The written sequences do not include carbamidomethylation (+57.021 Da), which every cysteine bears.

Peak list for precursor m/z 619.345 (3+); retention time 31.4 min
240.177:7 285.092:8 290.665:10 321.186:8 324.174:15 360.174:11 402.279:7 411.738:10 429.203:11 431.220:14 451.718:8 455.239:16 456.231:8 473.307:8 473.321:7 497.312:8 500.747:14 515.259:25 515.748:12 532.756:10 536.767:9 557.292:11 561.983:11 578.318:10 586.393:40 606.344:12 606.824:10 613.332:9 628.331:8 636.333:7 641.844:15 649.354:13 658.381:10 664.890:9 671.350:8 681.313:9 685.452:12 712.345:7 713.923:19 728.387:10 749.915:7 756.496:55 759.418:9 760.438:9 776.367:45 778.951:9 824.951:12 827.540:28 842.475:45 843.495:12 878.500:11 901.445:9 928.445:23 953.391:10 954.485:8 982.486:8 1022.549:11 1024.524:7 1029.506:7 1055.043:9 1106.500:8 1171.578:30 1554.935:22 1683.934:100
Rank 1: TAEQVRSEQAAVLAAAIK
Confidence in the match: very strong
PTMs: none | Theoretical neutral mass: 1855.0163 Da | Explained intensity: 43% | From protein: Uncharacterized protein (CHLRE_13g581600v5, A8HTX7) | Precursor neutral mass: 1855.013 Da
Assigned peaks: 402.279 is y4, 473.307 is y5, 586.393 is y6, 685.452 is y7, 756.496 is y8, 827.540 is y9, 713.923 is y14^2, 1683.934 is y16, 842.475 is y16^2, 561.983 is y16^3, 901.445 is b8, 1029.506 is b9, 515.259 is b9^2, 1171.578 is b11, 613.332 is precursor-H2O^3

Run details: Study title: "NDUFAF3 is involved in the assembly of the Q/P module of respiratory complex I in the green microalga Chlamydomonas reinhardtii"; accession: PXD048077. In terms of species, the sample is from Chlamydomonas reinhardtii. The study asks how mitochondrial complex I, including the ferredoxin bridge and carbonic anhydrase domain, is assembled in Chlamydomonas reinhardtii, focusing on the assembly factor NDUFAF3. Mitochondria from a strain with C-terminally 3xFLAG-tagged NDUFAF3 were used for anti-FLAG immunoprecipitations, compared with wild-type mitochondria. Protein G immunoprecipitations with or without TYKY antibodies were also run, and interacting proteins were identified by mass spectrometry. Sample details: material: purified mitochondria; extract: immunoprecipitation eluate. Enzyme: trypsin. Instrument used: Q Exactive.